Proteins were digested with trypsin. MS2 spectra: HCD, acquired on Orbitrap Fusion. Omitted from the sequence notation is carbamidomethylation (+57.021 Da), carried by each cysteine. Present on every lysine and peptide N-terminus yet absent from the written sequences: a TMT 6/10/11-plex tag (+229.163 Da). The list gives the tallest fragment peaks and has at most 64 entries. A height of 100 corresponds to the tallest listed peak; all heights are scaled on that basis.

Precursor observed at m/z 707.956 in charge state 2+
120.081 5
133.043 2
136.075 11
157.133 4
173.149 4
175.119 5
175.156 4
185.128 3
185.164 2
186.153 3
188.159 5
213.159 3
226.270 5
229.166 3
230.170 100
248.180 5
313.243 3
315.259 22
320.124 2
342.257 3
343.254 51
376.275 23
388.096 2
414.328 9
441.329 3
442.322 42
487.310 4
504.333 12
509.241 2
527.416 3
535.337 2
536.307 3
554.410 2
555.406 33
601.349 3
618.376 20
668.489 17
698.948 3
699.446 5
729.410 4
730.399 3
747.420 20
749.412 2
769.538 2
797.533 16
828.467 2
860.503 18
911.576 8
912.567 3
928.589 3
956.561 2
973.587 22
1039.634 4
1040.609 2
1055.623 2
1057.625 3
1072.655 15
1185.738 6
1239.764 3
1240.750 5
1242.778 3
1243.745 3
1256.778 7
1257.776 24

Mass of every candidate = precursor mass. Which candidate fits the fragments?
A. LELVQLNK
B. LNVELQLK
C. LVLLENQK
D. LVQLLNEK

(C)

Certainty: 99%
Identified fragments: y1 = 376.275 | y2 = 504.333 | y3 = 618.376 | y4 = 747.420 | y5 = 860.503 | y6 = 973.587 | y7 = 1072.655 | b1 = 343.254 | b2 = 442.322 | b3 = 555.406 | b4 = 668.489 | b5 = 797.533 | b6 = 911.576 | b7 = 1039.634 | y2-NH3 = 487.310 | y3-NH3 = 601.349 | y4-H2O = 729.410 | y4-NH3 = 730.399 | y6-NH3 = 956.561 | y7-NH3 = 1055.623 | a1 = 315.259 | a2 = 414.328 | a3 = 527.416 | a5 = 769.538 | p-H2O^2 = 698.948 | p-NH3^2 = 699.446 | int. VL-CO = 185.164 | int. VL = 213.159 | whole tag = 230.170